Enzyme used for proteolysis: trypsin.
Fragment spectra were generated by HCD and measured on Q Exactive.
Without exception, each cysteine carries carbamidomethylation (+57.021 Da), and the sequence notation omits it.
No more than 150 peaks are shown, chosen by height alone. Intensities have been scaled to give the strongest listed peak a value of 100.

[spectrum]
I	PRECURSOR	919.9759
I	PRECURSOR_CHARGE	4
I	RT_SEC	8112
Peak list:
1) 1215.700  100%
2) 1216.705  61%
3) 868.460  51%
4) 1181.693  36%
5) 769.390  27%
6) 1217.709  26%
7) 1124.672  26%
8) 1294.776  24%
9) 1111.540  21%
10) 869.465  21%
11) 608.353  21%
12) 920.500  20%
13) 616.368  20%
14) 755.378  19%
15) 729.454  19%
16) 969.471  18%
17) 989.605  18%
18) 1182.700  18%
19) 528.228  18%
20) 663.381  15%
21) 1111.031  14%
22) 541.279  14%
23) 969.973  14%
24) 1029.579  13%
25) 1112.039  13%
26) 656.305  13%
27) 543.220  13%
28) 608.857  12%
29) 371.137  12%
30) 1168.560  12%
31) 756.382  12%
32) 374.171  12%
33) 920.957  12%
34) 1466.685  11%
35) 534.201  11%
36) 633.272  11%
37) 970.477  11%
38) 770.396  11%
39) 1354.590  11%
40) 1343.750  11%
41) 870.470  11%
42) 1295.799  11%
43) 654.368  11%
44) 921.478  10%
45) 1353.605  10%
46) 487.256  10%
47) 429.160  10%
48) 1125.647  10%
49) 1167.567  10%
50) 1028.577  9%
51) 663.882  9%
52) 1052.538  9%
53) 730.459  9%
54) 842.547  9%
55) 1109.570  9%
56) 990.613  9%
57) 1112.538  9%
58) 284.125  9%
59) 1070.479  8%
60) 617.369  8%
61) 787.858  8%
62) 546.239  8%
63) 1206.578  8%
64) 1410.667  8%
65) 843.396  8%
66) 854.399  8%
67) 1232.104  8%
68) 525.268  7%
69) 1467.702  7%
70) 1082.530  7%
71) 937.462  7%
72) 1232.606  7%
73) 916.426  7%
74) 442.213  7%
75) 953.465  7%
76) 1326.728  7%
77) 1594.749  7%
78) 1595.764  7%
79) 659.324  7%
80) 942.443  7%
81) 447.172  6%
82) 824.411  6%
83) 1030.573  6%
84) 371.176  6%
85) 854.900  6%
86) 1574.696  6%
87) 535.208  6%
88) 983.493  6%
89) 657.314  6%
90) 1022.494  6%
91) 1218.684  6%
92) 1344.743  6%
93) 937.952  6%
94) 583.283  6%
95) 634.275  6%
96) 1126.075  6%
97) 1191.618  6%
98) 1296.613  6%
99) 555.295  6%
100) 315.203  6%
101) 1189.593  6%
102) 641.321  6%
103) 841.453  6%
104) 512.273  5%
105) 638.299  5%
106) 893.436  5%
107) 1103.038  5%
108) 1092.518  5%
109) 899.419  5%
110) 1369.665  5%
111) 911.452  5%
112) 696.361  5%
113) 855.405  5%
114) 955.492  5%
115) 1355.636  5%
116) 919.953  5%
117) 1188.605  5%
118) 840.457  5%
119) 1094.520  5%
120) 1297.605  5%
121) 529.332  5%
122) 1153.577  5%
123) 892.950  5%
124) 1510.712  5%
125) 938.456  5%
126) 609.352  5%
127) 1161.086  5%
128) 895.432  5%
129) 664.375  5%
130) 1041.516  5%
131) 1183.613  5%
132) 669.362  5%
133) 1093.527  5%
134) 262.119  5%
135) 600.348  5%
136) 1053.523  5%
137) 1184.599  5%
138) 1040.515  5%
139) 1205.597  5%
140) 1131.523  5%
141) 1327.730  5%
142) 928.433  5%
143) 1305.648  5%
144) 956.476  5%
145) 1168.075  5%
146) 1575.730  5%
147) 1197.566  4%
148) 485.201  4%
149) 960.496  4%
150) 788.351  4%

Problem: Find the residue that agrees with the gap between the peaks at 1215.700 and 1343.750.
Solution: The observed gap, 128.050, agrees with the residue mass of glutamine (Q), 128.059.

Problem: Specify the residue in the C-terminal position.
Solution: K, that is, lysine.

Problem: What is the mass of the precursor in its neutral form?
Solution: 3675.874 Da, obtained as 4 × (m/z − 1.00728).

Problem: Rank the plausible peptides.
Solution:
#1 IPLCAVDVPSGWDVEKGNPEGIQPEFLISLTAPK, 0.99

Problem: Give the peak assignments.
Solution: 284.13 -> int(PEG); 315.20 -> y3; 371.18 -> int(PLC); 374.17 -> int(PEF); 442.21 -> int(PLCA); 487.26 -> int(PEFL); 525.27 -> int(PEGIQ); 529.33 -> y5; 541.28 -> int(PLCAV); 543.22 -> int(PSGWD); 555.30 -> b5; 608.35 -> y11++; 608.86 -> y11++ iso1; 616.37 -> y6; 617.37 -> y6 iso1; 654.37 -> b6; 656.31 -> int(PLCAVD); 657.31 -> int(PLCAVD) iso1; 663.38 -> y12-H2O++; 663.88 -> y12-H2O++ iso1; 729.45 -> y7; 730.46 -> y7 iso1; 769.39 -> b7; 770.40 -> b7 iso1; 842.55 -> y8; 868.46 -> b8; 869.47 -> b8 iso1; 870.47 -> b8 iso2; 969.47 -> b18++; 969.97 -> b18++ iso1; 970.48 -> b18++ iso2; 989.61 -> y9; 990.61 -> y9 iso1; 1052.54 -> b10; 1082.53 -> b20++; 1109.57 -> b11; 1111.03 -> b21++; 1111.54 -> b21++ iso1; 1112.04 -> b21++ iso2; 1112.54 -> b21++ iso3; 1167.57 -> b22++; 1168.08 -> b22++ iso1; 1188.61 -> y33+++; 1191.62 -> y22++; 1215.70 -> y11; 1216.71 -> y11 iso1; 1217.71 -> y11 iso2; 1326.73 -> y12-NH3; 1327.73 -> y12-NH3 iso1; 1343.75 -> y12; 1344.74 -> y12 iso1; 1410.67 -> b13

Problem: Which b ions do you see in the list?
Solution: b5, b6, b7, b8, b10, b11, b13, b18, b20, b21 and b22.

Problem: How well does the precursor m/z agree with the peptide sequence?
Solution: Referenced to the computed m/z of 919.9787, the error is -3.1 ppm.